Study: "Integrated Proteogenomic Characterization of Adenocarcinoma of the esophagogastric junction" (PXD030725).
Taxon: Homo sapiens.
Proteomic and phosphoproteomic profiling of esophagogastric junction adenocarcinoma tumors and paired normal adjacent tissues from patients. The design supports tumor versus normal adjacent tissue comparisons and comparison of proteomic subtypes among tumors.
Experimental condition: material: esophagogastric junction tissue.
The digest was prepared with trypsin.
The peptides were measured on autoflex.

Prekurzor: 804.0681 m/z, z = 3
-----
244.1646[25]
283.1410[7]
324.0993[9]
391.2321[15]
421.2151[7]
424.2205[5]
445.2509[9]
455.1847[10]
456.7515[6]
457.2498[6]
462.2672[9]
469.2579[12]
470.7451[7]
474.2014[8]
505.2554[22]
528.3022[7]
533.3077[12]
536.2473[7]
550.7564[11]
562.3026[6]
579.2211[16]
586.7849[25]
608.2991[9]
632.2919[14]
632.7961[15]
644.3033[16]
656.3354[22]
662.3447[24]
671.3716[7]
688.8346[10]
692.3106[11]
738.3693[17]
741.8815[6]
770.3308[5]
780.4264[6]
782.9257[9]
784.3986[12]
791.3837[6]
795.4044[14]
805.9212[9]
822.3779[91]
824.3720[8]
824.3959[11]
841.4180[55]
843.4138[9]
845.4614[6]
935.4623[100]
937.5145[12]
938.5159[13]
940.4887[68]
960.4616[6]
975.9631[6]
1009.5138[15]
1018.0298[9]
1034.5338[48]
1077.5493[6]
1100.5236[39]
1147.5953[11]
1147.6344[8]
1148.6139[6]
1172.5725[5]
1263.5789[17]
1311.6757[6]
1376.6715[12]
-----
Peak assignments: 244.1646: y2+ +PK | 391.2321: y3+ +F | 462.2672: y4+ +A | 533.3077: y5+ +A | 662.3447: y6+ +E | 822.3779: y7+ +C(+57.02) | 935.4623: y8+ +L | 1034.5338: y9+ +V | 1147.6344: y10+ +L | 656.3354: b5+ | 784.3986: b6+ +Q | 841.4180: b7+ +G | 421.2151: b7++ | 940.4887: b8+ +V | 470.7451: b8++ | 1100.5236: b9+ +C(+57.02) | 550.7564: b9++ | 1263.5789: b10+ +Y | 632.2919: b10++ | 1376.6715: b11+ +L | 688.8346: b11++ | 738.3693: b12++ +V | 445.2509: y4-NH3+ | 824.3959: b7-NH3+ | 324.0993: int C(+57.02)Y | 474.2014: int LC(+57.02)EA | 632.7961: b10++ M+1
Candidate peptides:
1. HYIIEQGVC(+57.02)YLVLC(+57.02)EAAFPK [99%]
PTMs: carbamidomethylation on C9 and carbamidomethylation on C14 | Monoisotopic mass: 2409.1861 Da | Mass error: -1.5 ppm | Matched intensity: 66% | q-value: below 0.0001 | Protein: Vesicle-trafficking protein SEC22b (SEC22B, O75396) | Location: 62-81 | Residues the ladder does not order: H1-E5, P19-K20